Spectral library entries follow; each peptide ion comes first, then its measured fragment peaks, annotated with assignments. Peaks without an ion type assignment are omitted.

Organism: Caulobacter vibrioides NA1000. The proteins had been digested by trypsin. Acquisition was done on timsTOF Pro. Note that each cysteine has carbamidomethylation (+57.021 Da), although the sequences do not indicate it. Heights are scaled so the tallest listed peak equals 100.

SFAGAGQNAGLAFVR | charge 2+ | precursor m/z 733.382
207.111 10 a2+
235.110 8 b2+
363.166 25 b4+
406.207 8 a5+
416.189 6 b5-H2O+
421.256 28 y3+
434.201 10 b5+
492.294 48 y4+
601.277 6 b7-H2O+
605.376 21 y5+
662.399 100 y6+
804.361 21 b9+
847.479 72 y8+
974.471 6 b11+
975.541 17 y9+
1015.532 13 y10-NH3+
1032.557 80 y10+
1103.590 11 y11+
1143.595 20 y12-NH3+
1160.620 53 y12+
1231.659 40 y13+
1465.763 18 precursor+
Certainty: 0.99

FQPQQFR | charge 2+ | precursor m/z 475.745
276.133 4 b2+
305.158 1 y2-NH3+
322.192 1 y2+
354.177 1 QPQ internal
373.189 1 b3+
450.247 2 y3+
501.249 1 b4+
578.304 16 y4+
658.337 4 y5-NH3+
675.357 100 y5+
786.388 5 y6-NH3+
803.415 1 y6+
Certainty: 0.99